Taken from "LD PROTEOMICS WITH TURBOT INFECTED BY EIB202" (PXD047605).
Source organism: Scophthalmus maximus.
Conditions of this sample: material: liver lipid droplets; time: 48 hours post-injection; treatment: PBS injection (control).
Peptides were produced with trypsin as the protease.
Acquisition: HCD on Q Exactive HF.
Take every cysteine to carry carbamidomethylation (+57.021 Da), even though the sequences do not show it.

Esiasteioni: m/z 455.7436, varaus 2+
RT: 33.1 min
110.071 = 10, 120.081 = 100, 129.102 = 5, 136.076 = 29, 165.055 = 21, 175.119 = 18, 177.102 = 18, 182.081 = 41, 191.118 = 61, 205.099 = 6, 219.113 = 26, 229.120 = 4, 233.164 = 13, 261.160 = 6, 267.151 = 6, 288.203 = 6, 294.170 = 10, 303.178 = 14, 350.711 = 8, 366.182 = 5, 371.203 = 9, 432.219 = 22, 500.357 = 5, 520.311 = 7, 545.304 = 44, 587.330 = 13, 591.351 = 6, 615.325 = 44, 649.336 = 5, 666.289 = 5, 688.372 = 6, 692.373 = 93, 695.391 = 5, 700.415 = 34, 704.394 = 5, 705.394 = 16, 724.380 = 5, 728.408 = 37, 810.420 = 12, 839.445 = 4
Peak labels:
120.081  immonium F
175.119  y1
191.118  a2
219.113  b2
233.164  FL-CO internal
261.160  FL internal
303.178  y2
366.182  b3
432.219  y3
545.304  y4
692.373  y5
839.445  y6
Sequence: AFFLEQR (prob. 0.99)
Theoretical neutral mass: 909.4709 Da
Error: +2.0 ppm
Intensity explained: 52%
Cleavages seen: 6 of 6
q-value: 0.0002
Precursor neutral mass: 909.473 Da
Residues the ladder does not order: none